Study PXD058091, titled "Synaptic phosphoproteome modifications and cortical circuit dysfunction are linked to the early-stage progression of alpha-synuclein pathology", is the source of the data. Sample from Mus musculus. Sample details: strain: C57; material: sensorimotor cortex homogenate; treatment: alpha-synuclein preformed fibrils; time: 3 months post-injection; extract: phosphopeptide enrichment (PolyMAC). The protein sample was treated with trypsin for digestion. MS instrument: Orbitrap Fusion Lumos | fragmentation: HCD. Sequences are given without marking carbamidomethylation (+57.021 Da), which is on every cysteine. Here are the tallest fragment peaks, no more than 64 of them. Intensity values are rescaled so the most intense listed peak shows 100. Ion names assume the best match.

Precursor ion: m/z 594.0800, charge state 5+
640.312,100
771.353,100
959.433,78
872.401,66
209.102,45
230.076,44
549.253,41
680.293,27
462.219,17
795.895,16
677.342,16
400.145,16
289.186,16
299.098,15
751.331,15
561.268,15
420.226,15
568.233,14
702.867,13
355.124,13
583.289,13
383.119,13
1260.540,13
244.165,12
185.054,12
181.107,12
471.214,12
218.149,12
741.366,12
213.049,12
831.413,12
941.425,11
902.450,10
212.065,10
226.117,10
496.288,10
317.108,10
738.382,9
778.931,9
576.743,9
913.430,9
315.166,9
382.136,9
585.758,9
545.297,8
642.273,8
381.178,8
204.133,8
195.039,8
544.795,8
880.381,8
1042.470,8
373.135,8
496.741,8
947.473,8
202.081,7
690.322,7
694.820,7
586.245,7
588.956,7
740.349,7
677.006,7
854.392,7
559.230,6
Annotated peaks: 204.133 y2 +GK | 462.219 y4 +EE | 549.253 y5 +S | 680.293 y6 +M | 751.331 y7 +A | 880.381 y8 +E | 1260.540 y12 | 694.820 y13^2 +K | 209.102 b2 +HA | 496.741 b10^2 | 561.268 b11^2 +E | 740.349 b14^2 +EQT | 902.450 b17^2 +VKP | 315.166 y3-18 | 181.107 a2 | 226.117 int. APG | 381.178 int. PGPE
Best candidate: HAPGVSKEDAEEQTVKPGPEEAMSEEGK 90%
PTMs: none
Molecular formula: C123H196N34O49S
Calculated mass: 2965.3611 Da
Precursor error: +0.8 ppm
Bond coverage: 13 of 27
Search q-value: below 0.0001
Source protein: Microtubule-associated protein 1A (Map1a, Q9QYR6)
Residues: 1029-1056
Observed mass: 2965.364 Da
Likely interfering peptide: DNSTMGYMAAK (2+), giving 218.149 y2 | 230.076 b2 | 289.186 y3 | 317.108 b3 | 420.226 y4 | 583.289 y5 | 640.312 y6 | 771.353 y7 | 872.401 y8 | 959.433 y9